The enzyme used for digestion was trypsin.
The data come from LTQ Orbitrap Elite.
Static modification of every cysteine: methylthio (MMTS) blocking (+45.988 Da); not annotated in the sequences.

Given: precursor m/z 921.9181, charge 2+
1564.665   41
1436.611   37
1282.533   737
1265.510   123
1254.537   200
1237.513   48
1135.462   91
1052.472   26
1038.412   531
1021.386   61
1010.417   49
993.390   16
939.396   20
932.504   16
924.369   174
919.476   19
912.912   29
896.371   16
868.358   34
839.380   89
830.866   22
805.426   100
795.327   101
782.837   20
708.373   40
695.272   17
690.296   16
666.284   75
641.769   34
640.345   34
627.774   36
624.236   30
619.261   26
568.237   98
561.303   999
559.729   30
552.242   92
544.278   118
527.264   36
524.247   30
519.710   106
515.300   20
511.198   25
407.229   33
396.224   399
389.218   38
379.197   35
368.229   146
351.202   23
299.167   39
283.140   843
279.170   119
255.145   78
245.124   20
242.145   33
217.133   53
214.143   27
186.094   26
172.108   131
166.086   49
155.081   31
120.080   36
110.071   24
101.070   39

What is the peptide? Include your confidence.
DDIAHNEENPFPGQLF
Reliability: high, 99%

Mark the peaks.
166.086 -> y1+, 279.170 -> y2+, 407.229 -> y3+, 561.303 -> y5+, 708.373 -> y6+, 805.426 -> y7+, 919.476 -> y8+, 552.242 -> b5+, 666.284 -> b6+, 795.327 -> b7+, 924.369 -> b8+, 1038.412 -> b9+, 519.710 -> b9++, 1135.462 -> b10+, 568.237 -> b10++, 1282.533 -> b11+, 641.769 -> b11++, 690.296 -> b12++, 1436.611 -> b13+, 1564.665 -> b14+, 782.837 -> b14++, 839.380 -> b15++, 389.218 -> y3-H2O+, 544.278 -> y5-NH3+, 1021.386 -> b9-NH3+, 511.198 -> b9-NH3++, 559.729 -> b10-NH3++, 1265.510 -> b11-NH3+, 830.866 -> b15-NH3++, 524.247 -> a5+, 896.371 -> a8+, 1010.417 -> a9+, 1254.537 -> a11+, 912.912 -> precursor-H2O++, 155.081 -> internal PG, 283.140 -> internal PGQ, 396.224 -> internal PGQL, 527.264 -> internal PFPGQ, 640.345 -> internal PFPGQL, 101.070 -> imm Q, 110.071 -> imm H, 120.080 -> imm F